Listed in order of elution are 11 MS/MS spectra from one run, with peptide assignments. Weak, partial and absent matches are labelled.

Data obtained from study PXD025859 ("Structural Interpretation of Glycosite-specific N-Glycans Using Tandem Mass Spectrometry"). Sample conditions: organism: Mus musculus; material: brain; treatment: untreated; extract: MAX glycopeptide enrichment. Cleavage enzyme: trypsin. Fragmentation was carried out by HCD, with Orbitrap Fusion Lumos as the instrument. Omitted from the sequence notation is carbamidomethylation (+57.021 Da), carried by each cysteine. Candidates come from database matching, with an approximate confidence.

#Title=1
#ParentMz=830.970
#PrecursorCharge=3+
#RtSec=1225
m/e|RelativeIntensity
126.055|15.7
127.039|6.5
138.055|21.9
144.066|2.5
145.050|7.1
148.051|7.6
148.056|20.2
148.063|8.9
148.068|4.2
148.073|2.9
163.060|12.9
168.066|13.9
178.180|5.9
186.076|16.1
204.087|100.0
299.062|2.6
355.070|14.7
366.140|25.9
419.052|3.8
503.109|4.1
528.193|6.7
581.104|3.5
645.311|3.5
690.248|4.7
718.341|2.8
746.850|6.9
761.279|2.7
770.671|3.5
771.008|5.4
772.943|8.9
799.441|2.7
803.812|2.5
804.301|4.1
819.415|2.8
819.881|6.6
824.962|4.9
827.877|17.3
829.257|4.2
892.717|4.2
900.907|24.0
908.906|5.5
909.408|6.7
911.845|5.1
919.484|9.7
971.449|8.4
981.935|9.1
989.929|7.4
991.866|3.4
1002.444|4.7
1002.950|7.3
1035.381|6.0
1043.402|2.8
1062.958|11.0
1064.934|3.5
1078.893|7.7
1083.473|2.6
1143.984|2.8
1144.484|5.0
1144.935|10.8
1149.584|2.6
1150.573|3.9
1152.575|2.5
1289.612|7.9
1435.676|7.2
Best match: SSCSSCSQSGSADGGSTN(+0.98)GCN(+0.98)HER, less likely; or SSCSSCSQ(+0.98)SGSADGGSTN(+0.98)GCNHER, less likely
Precursor neutral mass: 2489.888 Da
Fragment ions under the best match:
* 804.30 = y16(2+)
* 911.85 = y18(2+)
* 991.87 = y19(2+)
* 1035.38 = y20(2+)
* 1078.89 = y21(2+)
* 772.94 = y22(3+)
* 824.96 = precursor-18(3+)

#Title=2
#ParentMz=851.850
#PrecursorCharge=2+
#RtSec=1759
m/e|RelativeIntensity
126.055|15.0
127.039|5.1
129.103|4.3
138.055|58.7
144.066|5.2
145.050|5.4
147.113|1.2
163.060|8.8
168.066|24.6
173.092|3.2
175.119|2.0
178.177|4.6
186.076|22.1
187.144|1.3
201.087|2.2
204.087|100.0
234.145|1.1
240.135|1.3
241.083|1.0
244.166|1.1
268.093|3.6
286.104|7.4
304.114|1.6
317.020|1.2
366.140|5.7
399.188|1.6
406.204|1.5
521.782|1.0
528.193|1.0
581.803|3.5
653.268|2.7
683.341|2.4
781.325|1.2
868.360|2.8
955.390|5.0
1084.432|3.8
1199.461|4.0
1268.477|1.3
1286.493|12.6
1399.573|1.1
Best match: DSTISN(+0.98)ESSQSCSSGR, highly likely
Precursor neutral mass: 1701.685 Da; Residues the ladder does not order: D1-T3, S11-C12, S13-G15
Fragment ions:
* 175.12 = y1
* 406.20 = y4
* 653.27 = y6
* 781.33 = y7
* 868.36 = y8
* 955.39 = y9
* 1084.43 = y10
* 1199.46 = y11
* 1286.49 = y12
* 1399.57 = y13
* 304.11 = b3
* 1268.48 = y12-18
* 286.10 = b3-18
* 399.19 = b4-18

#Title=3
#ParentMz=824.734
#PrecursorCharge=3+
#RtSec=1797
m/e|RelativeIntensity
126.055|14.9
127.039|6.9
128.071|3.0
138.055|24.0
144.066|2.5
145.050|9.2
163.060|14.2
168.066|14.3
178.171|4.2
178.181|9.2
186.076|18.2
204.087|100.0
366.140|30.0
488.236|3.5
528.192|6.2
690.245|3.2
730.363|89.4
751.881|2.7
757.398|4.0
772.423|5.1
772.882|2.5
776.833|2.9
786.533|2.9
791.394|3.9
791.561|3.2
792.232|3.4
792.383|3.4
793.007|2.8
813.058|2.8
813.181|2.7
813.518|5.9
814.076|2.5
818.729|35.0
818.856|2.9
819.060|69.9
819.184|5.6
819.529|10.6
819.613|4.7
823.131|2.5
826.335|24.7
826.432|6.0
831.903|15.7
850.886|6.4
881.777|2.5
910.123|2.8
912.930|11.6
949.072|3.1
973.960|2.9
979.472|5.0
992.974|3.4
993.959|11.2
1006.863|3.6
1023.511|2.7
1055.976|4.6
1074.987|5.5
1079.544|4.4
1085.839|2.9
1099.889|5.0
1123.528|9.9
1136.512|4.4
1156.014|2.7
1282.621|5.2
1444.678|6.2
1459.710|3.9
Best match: no peptide assigned
Precursor neutral mass: 2471.180 Da

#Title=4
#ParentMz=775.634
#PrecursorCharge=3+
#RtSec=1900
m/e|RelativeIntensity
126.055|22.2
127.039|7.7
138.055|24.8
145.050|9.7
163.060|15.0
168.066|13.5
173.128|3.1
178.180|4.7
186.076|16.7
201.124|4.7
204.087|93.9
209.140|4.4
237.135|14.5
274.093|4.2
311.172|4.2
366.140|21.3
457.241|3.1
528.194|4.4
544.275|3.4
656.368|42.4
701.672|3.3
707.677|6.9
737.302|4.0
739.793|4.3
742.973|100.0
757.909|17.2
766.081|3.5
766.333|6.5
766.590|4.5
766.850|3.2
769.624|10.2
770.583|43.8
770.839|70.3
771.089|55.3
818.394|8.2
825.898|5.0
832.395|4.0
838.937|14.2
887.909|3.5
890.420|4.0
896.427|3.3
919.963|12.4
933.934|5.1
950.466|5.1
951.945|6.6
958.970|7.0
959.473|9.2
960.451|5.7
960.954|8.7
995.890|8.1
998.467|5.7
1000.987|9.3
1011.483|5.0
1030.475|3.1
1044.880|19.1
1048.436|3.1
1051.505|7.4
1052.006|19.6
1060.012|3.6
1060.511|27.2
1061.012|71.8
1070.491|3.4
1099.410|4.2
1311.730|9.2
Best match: none found
Precursor neutral mass: 2323.880 Da

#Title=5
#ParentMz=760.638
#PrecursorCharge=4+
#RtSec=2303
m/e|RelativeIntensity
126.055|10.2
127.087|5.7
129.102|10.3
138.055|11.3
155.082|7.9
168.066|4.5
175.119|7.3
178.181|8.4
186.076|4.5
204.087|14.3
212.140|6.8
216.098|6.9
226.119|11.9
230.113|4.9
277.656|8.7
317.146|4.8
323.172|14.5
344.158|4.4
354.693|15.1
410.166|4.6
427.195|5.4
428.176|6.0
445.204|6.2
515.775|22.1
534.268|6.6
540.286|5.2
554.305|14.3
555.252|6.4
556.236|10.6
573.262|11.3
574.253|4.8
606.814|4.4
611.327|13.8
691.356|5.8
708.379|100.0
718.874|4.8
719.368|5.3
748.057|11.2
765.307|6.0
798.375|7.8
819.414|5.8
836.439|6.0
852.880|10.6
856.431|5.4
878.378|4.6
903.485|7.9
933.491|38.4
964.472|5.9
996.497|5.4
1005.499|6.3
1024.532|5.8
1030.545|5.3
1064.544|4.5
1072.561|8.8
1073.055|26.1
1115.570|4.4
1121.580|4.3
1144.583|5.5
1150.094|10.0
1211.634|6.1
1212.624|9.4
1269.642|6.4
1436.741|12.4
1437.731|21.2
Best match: QTSQQPAGPPAQQRPPPQ(+0.98)GGPPQPGPGPQR, less likely; or QTSQQPAGPPAQ(+0.98)QRPPPQGGPPQPGPGPQR, less likely; or QTSQQPAGPPAQQ(+0.98)RPPPQGGPPQPGPGPQR, less likely
Precursor neutral mass: 3038.523 Da
Fragment ions under the best match:
* 175.12 = y1
* 554.31 = y5
* 277.66 = y5(2+)
* 611.33 = y6
* 708.38 = y7
* 354.69 = y7(2+)
* 836.44 = y8
* 933.49 = y9
* 1030.55 = y10
* 515.78 = y10(2+)
* 1144.58 = y12
* 1024.53 = y20(2+)
* 1073.06 = y21(2+)
* 1121.58 = y22(2+)
* 748.06 = y22(3+)
* 1150.09 = y23(2+)
* 230.11 = b2
* 317.15 = b3
* 445.20 = b4
* 573.26 = b5
* 798.38 = b8
* 1005.50 = b20(2+)
* 691.36 = y7-17
* 819.41 = y8-17
* 1064.54 = y21-17(2+)
* 427.20 = b4-18
* 428.18 = b4-17
* 555.25 = b5-18
* 556.24 = b5-17
* 996.50 = b20-18(2+)
* 127.09 = internal GP-28
* 155.08 = internal GP
* 216.10 = internal SQ
* 226.12 = internal QP
* 323.17 = internal PPQ
* 344.16 = internal SQQ
* 534.27 = internal PQPGPG

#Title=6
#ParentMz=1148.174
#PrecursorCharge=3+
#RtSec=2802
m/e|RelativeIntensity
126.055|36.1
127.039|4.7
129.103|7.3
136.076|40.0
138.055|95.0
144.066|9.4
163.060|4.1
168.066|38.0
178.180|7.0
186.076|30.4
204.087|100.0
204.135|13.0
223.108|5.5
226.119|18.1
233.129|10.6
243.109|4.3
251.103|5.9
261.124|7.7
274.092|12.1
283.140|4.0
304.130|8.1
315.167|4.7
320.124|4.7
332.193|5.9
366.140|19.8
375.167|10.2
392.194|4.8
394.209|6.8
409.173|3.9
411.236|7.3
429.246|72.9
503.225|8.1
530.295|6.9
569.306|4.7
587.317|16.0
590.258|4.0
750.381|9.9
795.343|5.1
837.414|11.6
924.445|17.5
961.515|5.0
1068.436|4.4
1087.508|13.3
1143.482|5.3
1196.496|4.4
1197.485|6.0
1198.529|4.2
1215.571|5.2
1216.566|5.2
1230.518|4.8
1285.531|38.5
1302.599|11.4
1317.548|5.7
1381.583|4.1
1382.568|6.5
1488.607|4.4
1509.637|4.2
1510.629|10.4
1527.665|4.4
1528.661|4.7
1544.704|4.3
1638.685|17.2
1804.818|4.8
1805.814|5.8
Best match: ASYSSGYQSHQ(+0.98)GQQQPYNQSQYSSYGTPQGK, less likely; or ASYSSGYQSHQGQQ(+0.98)QPYNQSQYSSYGTPQGK, less likely; or ASYSSGYQSHQGQQQ(+0.98)PYNQSQYSSYGTPQGK, less likely; or ASYSSGYQSHQGQ(+0.98)QQPYNQSQYSSYGTPQGK, less likely
Precursor neutral mass: 3441.500 Da
Fragment ions under the best match:
* 204.14 = y2
* 332.19 = y3
* 429.25 = y4
* 530.30 = y5
* 587.32 = y6
* 750.38 = y7
* 837.41 = y8
* 924.45 = y9
* 1087.51 = y10
* 1215.57 = y11
* 1302.60 = y12
* 1544.70 = y14
* 1804.82 = y16
* 409.17 = b4
* 1068.44 = b10
* 1197.49 = b11
* 1382.57 = b13
* 1510.63 = b14
* 1638.69 = b15
* 129.10 = y1-18
* 315.17 = y3-17
* 411.24 = y4-18
* 569.31 = y6-18
* 1527.67 = y14-17
* 304.13 = b3-18
* 283.14 = internal PQG
* 375.17 = internal PYN
* 503.23 = internal QPYN
* 590.26 = internal PYNQS
* 136.08 = imm(Y)
* 1216.57 = y11 iso1
* 1528.66 = y14-17 iso1
* 1805.81 = y16 iso1

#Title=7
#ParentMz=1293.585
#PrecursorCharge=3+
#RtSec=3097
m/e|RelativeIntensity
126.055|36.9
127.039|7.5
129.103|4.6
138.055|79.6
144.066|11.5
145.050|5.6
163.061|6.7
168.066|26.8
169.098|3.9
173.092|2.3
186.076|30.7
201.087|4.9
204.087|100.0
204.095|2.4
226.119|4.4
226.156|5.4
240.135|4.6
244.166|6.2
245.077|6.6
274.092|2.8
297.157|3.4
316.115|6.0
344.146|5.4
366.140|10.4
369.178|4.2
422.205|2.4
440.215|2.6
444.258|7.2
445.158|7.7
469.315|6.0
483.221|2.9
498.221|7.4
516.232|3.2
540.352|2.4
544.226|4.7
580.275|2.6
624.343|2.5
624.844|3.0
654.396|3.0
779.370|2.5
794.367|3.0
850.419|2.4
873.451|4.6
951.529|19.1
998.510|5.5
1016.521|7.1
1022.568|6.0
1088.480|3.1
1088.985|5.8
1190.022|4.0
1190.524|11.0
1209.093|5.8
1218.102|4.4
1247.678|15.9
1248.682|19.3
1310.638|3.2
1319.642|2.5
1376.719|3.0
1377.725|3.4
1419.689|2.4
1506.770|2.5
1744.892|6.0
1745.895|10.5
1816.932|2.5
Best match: AEDEVMEGAQGGEDAATGDSAAAPAAEEPQAPAENAPKPK at M+1, about even; or AEDEVMEGAQ(+0.98)GGEDAATGDSAAAPAAEEPQAPAENAPKPK, less likely
Precursor neutral mass: 3877.733 Da (M+1 peak)
Fragment ions under the best match:
* 244.17 = y2
* 469.32 = y4
* 540.35 = y5
* 654.40 = y6
* 951.53 = y9
* 1022.57 = y10
* 1247.68 = y12
* 624.34 = y12(2+)
* 1376.72 = y13
* 1744.89 = y17
* 201.09 = b2
* 316.12 = b3
* 445.16 = b4
* 544.23 = b5
* 129.10 = y1-18
* 226.16 = y2-18
* 173.09 = a2
* 516.23 = a5
* 624.84 = y12(2+) iso1
* 1248.68 = y12 iso1
* 1377.73 = y13 iso1
* 1745.90 = y17 iso1

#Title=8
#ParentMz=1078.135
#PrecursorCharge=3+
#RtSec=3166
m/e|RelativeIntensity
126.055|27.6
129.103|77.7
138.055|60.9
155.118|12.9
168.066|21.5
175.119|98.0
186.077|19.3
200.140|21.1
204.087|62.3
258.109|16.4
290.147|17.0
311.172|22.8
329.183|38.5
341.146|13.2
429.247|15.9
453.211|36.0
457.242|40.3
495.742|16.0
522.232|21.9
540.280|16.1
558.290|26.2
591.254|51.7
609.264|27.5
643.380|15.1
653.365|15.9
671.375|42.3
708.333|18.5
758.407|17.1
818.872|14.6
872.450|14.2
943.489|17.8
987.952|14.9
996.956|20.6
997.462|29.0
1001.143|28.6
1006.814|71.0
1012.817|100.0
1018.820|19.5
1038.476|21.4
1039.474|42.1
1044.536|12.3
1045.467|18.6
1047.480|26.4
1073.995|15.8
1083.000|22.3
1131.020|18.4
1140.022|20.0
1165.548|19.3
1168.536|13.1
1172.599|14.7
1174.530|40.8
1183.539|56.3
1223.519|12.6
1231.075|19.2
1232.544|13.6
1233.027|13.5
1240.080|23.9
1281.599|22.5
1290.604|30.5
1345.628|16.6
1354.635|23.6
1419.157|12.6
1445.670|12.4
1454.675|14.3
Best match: KAEGATLSNATGAVESTSQAGDRGS(+79.97)VSS(+79.97)YDR, about even; or KAEGATLSNATGAVESTS(+79.97)QAGDRGSVSS(+79.97)YDR, less likely; or KAEGATLSNATGAVES(+79.97)TSQAGDRGSVSS(+79.97)YDR, less likely; or KAEGATLSNATGAVEST(+79.97)SQAGDRGSVSS(+79.97)YDR, less likely
Precursor neutral mass: 3231.383 Da
Fragment ions under the best match:
* 175.12 = y1
* 290.15 = y2
* 453.21 = y3
* 200.14 = b2
* 329.18 = b3
* 457.24 = b5
* 558.29 = b6
* 671.38 = b7
* 758.41 = b8
* 872.45 = b9
* 943.49 = b10
* 1044.54 = b11
* 1172.60 = b13
* 522.23 = y4-98
* 609.26 = y5-98
* 708.33 = y6-98
* 311.17 = b3-18
* 540.28 = b6-18
* 653.37 = b7-18
* 429.25 = a5
* 643.38 = a7
* 1045.47 = precursor-98(3+)
* 258.11 = internal AEG

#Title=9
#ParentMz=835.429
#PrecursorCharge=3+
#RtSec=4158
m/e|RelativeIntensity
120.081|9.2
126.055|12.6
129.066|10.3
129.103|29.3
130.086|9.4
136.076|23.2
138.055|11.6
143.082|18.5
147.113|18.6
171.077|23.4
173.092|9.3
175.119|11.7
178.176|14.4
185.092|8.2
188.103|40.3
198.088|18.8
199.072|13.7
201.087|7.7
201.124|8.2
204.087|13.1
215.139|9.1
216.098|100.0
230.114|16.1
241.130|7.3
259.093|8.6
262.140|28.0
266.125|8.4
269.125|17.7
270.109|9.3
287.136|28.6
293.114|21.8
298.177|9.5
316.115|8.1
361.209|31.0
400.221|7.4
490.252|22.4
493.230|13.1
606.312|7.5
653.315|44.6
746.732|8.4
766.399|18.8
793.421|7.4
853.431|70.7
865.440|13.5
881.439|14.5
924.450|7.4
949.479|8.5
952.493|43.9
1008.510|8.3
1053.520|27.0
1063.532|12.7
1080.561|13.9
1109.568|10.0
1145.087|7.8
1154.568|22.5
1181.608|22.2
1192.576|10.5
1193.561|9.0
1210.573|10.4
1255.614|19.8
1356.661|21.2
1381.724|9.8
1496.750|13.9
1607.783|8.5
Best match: NTALETLHQN(+0.98)SITQVSIYEVDK, almost certain
Precursor neutral mass: 2503.265 Da; Residues the ladder does not order: N1-T2, E5-L7, H8-Q9
Fragment ions:
* 147.11 = y1
* 262.14 = y2
* 361.21 = y3
* 490.25 = y4
* 653.32 = y5
* 766.40 = y6
* 853.43 = y7
* 952.49 = y8
* 1080.56 = y9
* 1181.61 = y10
* 1381.72 = y12
* 1496.75 = y13
* 881.44 = y15(2+)
* 1109.57 = y19(2+)
* 1145.09 = y20(2+)
* 216.10 = b2
* 287.14 = b3
* 400.22 = b4
* 1008.51 = b9
* 1210.57 = b11
* 129.10 = y1-18
* 130.09 = y1-17
* 1063.53 = y9-17
* 1607.78 = y14-17
* 198.09 = b2-18
* 199.07 = b2-17
* 269.13 = b3-18
* 270.11 = b3-17
* 188.10 = a2
* 173.09 = internal TA
* 201.12 = internal SI
* 215.14 = internal TL
* 230.11 = internal TQ
* 266.13 = internal HQ
* 293.11 = internal YE
* 493.23 = internal SIYE
* 136.08 = imm(Y)

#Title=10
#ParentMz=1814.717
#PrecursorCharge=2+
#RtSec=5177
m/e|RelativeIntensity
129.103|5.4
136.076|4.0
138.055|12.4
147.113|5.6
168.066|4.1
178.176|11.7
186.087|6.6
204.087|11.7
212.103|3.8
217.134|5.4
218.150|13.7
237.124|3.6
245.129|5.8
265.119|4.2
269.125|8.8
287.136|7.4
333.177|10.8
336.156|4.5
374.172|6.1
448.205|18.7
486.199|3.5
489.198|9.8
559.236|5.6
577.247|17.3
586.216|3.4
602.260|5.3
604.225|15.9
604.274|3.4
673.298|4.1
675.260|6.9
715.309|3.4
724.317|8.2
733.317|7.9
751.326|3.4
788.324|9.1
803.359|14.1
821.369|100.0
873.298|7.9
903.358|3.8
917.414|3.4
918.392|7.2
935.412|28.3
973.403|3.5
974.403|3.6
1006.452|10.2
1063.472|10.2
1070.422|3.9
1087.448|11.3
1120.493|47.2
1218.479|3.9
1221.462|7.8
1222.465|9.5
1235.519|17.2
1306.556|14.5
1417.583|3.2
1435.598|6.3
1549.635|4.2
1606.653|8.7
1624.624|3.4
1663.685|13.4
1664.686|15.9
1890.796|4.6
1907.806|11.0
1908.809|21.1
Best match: GQTYATEWS(+79.97)DDESGNPFGGNEAN(+0.98)GGANPFEDDAK, highly likely
Precursor neutral mass: 3627.419 Da; Residues the ladder does not order: G1-Q2, Y4-E7, W8-N15, P16-F17
Fragment ions:
* 147.11 = y1
* 218.15 = y2
* 333.18 = y3
* 448.21 = y4
* 577.25 = y5
* 724.32 = y6
* 821.37 = y7
* 935.41 = y8
* 1006.45 = y9
* 1063.47 = y10
* 1120.49 = y11
* 1235.52 = y12
* 1306.56 = y13
* 1435.60 = y14
* 1549.64 = y15
* 1606.65 = y16
* 1663.69 = y17
* 1907.81 = y19
* 186.09 = b2
* 287.14 = b3
* 751.33 = b7
* 129.10 = y1-18
* 559.24 = y5-18
* 803.36 = y7-18
* 918.39 = y8-17
* 1417.58 = y14-18
* 1890.80 = y19-17
* 269.13 = b3-18
* 604.27 = b6-18
* 733.32 = b7-18
* 212.10 = internal NP
* 217.13 = internal PF-28
* 237.12 = internal TY-28
* 245.13 = internal PF
* 265.12 = internal TY
* 336.16 = internal TYA
* 374.17 = internal PFE
* 489.20 = internal PFED
* 602.26 = internal PFGGNE
* 604.23 = internal PFEDD
* 675.26 = internal PFEDDA
* 136.08 = imm(Y)
* 1664.69 = y17 iso1
* 1908.81 = y19 iso1

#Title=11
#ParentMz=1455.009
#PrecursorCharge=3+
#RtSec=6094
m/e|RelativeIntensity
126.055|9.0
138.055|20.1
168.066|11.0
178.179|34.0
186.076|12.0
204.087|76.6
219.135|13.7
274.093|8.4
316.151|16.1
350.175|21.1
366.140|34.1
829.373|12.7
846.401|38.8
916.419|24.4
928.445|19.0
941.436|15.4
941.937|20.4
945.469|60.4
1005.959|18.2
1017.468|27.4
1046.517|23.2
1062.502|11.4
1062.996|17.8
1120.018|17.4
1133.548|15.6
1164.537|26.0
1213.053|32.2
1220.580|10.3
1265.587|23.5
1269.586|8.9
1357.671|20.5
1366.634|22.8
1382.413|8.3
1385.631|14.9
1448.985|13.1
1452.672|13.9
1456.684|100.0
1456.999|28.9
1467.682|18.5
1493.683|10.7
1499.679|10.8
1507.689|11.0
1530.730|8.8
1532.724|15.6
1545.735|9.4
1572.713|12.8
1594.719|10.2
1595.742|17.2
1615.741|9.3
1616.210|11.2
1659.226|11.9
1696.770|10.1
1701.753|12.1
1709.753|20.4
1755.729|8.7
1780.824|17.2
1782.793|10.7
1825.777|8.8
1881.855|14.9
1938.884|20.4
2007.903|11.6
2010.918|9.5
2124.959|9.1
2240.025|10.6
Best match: not identified
Precursor neutral mass: 4362.005 Da